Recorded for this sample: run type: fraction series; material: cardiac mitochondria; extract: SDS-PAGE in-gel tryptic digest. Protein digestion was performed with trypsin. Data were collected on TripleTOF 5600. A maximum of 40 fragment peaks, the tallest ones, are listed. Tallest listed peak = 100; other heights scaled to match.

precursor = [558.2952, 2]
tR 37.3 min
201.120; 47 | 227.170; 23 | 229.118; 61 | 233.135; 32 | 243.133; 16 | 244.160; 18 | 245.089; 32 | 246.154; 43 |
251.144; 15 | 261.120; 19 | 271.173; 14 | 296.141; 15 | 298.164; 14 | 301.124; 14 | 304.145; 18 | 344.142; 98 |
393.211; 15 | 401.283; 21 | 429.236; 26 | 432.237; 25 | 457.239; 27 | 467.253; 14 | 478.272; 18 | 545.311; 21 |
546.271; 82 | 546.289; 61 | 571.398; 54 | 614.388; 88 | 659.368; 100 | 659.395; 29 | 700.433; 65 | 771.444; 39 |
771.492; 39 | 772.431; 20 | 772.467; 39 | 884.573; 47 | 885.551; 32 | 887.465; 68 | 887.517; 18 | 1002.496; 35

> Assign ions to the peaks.
246.154 y2, 432.237 y3, 546.271 y4, 659.368 y5, 772.431 y6, 887.465 y7, 1002.496 y8, 229.118 b2, 344.142 b3, 201.120 a2

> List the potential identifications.
- LDDLINWAR	0.99

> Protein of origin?
NADH dehydrogenase [ubiquinone] iron-sulfur protein 7, mitochondrial (Ndufs7, Q9DC70), residues 78 to 86.

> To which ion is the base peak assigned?
m/z 659.368, ion y5, the last 5 residues (INWAR), charge 1+.

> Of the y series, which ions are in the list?
y2, y3, y4, y5, y6, y7 and y8.

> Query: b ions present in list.
b2 and b3.